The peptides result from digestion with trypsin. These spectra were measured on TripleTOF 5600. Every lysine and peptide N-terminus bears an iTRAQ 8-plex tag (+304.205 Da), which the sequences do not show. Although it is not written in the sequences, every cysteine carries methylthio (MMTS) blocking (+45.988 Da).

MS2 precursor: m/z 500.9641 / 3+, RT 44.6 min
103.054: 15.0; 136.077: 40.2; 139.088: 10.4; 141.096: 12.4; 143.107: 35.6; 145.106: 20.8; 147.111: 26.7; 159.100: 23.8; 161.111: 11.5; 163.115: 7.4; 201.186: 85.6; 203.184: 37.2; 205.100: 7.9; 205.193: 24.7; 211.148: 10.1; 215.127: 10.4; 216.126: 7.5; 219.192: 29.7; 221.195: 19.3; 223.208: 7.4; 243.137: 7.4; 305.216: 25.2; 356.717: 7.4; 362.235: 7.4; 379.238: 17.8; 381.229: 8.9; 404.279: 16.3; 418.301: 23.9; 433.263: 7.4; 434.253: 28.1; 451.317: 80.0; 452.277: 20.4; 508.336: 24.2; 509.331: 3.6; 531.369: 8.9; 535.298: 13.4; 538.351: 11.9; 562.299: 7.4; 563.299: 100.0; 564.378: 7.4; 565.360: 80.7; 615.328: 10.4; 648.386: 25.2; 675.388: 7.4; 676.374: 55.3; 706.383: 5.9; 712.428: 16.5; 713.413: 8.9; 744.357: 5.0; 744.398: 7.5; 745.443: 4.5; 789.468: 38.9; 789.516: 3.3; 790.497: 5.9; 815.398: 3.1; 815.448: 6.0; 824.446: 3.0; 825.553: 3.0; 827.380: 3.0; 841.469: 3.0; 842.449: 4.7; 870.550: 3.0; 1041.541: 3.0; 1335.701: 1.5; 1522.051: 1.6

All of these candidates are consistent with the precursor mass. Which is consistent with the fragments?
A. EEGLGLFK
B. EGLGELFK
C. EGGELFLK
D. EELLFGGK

EELLFGGK, option D.

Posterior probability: 99%
Assignments: 563.299 b2; 565.360 y3; 451.317 y1; 676.374 b3; 789.468 b4; 434.253 b1; 648.386 a3; 508.336 y2; 712.428 y4; 535.298 a2; 356.717 y4++